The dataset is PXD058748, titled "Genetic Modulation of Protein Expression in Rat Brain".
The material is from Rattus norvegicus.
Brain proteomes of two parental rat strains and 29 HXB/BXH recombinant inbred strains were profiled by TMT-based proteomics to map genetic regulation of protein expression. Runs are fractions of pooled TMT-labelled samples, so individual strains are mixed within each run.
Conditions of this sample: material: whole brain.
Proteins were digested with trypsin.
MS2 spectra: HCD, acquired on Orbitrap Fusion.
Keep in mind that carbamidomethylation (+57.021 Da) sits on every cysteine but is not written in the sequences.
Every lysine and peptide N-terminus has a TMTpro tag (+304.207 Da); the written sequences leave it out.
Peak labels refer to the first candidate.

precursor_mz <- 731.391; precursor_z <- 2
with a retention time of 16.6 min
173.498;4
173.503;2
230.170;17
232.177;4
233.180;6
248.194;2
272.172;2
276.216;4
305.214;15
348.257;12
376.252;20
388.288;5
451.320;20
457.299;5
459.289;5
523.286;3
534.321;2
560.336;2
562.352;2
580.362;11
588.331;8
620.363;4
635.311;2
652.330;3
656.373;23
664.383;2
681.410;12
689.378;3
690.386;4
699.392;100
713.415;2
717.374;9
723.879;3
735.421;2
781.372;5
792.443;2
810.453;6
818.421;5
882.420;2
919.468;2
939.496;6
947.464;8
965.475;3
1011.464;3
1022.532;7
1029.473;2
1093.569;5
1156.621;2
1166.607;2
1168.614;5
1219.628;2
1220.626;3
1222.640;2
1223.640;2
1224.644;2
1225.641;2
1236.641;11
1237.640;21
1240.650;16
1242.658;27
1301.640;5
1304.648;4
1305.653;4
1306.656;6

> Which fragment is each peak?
{"y1": 451.320, "y2": 580.362, "y3": 681.410, "y4": 810.453, "y5": 939.496, "b1": 376.252, "b2": 523.286, "b3": 652.330, "b4": 781.372, "b5": 882.420, "b6": 1011.464, "y2-18": 562.352, "y3-17": 664.383, "y4-18": 792.443, "y6-64": 1022.532, "b2-64": 459.289, "b3-64": 588.331, "b4-64": 717.374, "b5-64": 818.421, "b6-64": 947.464, "a1": 348.257, "p-64(2+)": 699.392, "cleaved tag": 305.214}

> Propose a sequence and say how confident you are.
AM[Oxidation]EETEK
Confidence: high

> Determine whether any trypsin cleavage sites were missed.
It has none.

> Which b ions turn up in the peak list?
b1, b2, b3, b4, b5 and b6.

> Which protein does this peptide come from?
CACN subunit beta associated regulatory protein (Cbarp, F1MAS1), residues 79 to 85.

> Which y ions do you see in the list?
y1, y2, y3, y4 and y5.